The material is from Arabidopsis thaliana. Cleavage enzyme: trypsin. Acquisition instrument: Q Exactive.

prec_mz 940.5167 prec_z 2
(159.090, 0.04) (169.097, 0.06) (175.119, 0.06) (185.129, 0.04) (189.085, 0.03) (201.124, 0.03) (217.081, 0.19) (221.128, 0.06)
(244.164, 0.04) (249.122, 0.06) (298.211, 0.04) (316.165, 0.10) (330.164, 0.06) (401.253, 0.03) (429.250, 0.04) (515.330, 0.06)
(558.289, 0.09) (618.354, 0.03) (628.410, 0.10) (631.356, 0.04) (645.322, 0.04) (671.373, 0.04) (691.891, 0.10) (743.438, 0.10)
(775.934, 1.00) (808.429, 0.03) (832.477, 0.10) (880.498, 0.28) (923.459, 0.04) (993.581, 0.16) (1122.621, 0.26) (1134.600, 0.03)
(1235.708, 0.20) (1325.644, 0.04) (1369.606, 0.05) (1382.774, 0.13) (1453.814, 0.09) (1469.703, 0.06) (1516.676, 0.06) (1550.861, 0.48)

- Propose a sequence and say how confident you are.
  SEIPAFLEIHDIAGLVR (very strong)

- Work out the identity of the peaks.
  internal-PA = 169.097 | y1 = 175.119 | internal-IA = 185.129 | a2 = 189.085 | b2 = 217.081 | internal-PAF = 316.165 | b3 = 330.164 | internal-IPAF = 429.250 | y5 = 515.330 | internal-PAFLE = 558.289 | y11++ = 618.354 | y6 = 628.410 | b6 = 645.322 | internal-PAFLEI = 671.373 | y12++ = 691.891 | y7 = 743.438 | y14++ = 775.934 | y15++ = 832.477 | y8 = 880.498 | y9 = 993.581 | y10 = 1122.621 | y11 = 1235.708 | y12 = 1382.774 | y13 = 1453.814 | y14 = 1550.861

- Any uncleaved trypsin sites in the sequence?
  No, none.

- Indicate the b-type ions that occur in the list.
  b2, b3 and b6.

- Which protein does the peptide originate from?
  Obg-like ATPase 1 (YchF1, Q9SA73), residues 84 to 100.

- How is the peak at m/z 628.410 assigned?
  The ion y6 gives the peak at m/z 628.410; it corresponds to the last 6 residues (IAGLVR), charge 1+.